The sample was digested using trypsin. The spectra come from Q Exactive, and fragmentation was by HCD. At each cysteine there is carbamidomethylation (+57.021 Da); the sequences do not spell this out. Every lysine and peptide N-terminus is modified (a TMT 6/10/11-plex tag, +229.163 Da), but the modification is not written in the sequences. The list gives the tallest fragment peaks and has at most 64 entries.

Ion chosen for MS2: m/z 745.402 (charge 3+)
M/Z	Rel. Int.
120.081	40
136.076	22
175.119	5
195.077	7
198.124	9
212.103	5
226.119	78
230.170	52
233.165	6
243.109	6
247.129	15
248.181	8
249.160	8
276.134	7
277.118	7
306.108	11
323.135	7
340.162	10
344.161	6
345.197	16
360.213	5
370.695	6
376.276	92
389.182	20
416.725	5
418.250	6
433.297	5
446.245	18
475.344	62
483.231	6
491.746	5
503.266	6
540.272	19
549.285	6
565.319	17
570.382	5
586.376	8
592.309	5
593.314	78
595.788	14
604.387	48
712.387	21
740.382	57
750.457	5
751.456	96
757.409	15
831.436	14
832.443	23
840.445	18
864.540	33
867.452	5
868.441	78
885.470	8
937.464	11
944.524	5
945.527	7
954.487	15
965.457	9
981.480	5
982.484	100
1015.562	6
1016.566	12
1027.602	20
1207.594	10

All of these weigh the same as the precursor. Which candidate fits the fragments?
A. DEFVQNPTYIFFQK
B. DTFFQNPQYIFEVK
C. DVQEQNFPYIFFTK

B
The counts of b and y ions that match are 2 for A, 13 for B and 2 for C.

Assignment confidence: 99%
Annotated peaks: F immonium (120.081) | Y immonium (136.076) | int PQ-CO (198.124) | int NP (212.103) | int PQ (226.119) | tag ion (230.170) | int QN (243.109) | int FQ (276.134) | int FE (277.118) | int QNP (340.162) | b1 (345.197) | y1 (376.276) | int PQY (389.182) | a2 (418.250) | b2 (446.245) | y2 (475.344) | a3 (565.319) | y3-H2O (586.376) | b3 (593.314) | y3 (604.387) | a4 (712.387) | b4 (740.382) | y4 (751.456) | a5 (840.445) | y5 (864.540) | b5 (868.441) | a6 (954.487) | b6-NH3 (965.457) | b6 (982.484) | y6 (1027.602) | b8 (1207.594)